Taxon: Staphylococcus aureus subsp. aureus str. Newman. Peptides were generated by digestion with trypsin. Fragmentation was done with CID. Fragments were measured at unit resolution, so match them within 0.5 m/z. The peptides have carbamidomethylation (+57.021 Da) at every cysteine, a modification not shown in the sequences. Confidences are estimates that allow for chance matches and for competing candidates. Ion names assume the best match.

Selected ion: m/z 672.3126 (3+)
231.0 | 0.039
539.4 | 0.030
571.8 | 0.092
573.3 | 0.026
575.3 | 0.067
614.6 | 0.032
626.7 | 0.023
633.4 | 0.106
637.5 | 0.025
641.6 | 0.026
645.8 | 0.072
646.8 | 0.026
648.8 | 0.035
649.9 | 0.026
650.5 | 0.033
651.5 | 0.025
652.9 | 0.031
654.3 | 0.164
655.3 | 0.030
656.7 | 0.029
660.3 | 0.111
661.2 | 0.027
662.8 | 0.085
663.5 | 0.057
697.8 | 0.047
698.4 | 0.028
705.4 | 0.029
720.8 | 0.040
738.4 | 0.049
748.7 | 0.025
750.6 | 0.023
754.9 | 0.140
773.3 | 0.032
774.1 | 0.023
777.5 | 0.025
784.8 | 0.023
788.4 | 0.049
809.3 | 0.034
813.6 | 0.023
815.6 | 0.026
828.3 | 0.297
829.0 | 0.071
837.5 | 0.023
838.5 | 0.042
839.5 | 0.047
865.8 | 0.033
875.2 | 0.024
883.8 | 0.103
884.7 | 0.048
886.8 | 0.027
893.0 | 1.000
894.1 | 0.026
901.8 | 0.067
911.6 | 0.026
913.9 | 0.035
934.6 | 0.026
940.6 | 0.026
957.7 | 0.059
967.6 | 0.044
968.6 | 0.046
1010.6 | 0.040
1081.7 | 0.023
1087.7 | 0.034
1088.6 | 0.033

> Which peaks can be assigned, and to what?
y6	705.4
y8 +ND	934.6
y11²⁺ +SMI	633.4
y12²⁺ +E	697.8
y13²⁺ +N	754.9
y14²⁺ +F	828.3
y15²⁺ +E	893.0
b2 +TE	231.0
y15-H2O²⁺	883.8

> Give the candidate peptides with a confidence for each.
TEEFNESMINDIK(+8.01)EGDK(+8.01)
Estimated confidence: secure

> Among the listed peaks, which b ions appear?
b2.

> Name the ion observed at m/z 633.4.
m/z 633.4 is due to y11²⁺, that is, the last 11 residues (SMINDIKEGDK), charge 2+.

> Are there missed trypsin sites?
Zero.